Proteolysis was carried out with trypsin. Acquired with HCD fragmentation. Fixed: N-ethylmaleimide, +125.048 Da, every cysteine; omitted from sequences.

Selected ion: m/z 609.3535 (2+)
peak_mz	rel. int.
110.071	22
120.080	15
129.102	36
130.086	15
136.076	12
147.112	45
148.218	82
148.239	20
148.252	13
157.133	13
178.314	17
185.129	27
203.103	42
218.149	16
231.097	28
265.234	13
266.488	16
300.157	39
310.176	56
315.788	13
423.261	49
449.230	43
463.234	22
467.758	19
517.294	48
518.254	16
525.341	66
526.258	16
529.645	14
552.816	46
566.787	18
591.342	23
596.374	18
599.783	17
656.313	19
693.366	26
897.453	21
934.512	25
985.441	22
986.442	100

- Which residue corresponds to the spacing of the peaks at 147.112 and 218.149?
  The separation is 71.037, consistent with alanine (A) at residue mass 71.037.

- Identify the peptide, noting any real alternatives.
  IAVNSHAPPLAK (confidence 99%)

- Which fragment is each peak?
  {"525.341": "y5", "517.294": "y10^2", "552.816": "y11^2", "147.112": "y1", "129.102": "y1-H2O", "185.129": "b2", "693.366": "b7", "934.512": "y9", "110.071": "immonium H", "467.758": "y9^2", "596.374": "y6", "218.149": "y2", "130.086": "y1-NH3", "157.133": "a2"}

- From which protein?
  BY PROTMAP: gi|472584707|gb|EMS22293.1| Zn(2)-C7 fungal-type transcription factor [Rhodosporidium toruloides NP11] (FGENESH: predicted gene_5.451, A0A0K3CEU7, Rhodotorula toruloides), residues 32 to 43.

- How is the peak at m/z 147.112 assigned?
  At m/z 147.112 the ion is y1, which denotes the last residue (K), charge 1+.

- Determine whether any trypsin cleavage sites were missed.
  There are none.

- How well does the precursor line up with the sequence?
  Calculated m/z 609.3537 implies an error of -0.3 ppm.